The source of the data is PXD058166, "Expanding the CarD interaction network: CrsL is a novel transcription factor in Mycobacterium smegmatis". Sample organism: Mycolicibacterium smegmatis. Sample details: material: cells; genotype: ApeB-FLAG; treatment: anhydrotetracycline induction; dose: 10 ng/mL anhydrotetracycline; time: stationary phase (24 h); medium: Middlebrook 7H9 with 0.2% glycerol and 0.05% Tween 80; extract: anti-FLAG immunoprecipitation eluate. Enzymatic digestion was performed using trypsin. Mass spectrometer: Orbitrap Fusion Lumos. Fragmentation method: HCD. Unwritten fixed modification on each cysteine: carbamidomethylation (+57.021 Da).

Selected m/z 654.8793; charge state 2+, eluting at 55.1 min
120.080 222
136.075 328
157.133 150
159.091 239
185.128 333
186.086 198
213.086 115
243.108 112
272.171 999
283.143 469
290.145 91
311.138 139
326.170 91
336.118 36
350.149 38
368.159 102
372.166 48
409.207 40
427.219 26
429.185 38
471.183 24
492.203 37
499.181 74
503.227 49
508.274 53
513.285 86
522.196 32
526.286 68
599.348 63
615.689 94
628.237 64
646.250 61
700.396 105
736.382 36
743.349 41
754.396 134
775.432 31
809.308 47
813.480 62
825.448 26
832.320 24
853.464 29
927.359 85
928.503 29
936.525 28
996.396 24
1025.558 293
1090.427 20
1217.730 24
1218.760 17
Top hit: ALVPDLTVIDPR (99%)
PTMs: none | Intensity explained: 41% | Cleavages seen: 7 of 11 | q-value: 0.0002 | Order taken from the database: A1-L2, V8-D10, P11-R12
Fragment matches: 272.171 y2 | 185.128 b2 | 1025.558 y9 | 157.133 a2 | 700.396 y6 | 326.170 internal-PDL | 513.285 y9++ | 526.286 internal-PDLTV | 599.348 y5 | 813.480 y7 | 928.503 y8 | 427.219 internal-PDLT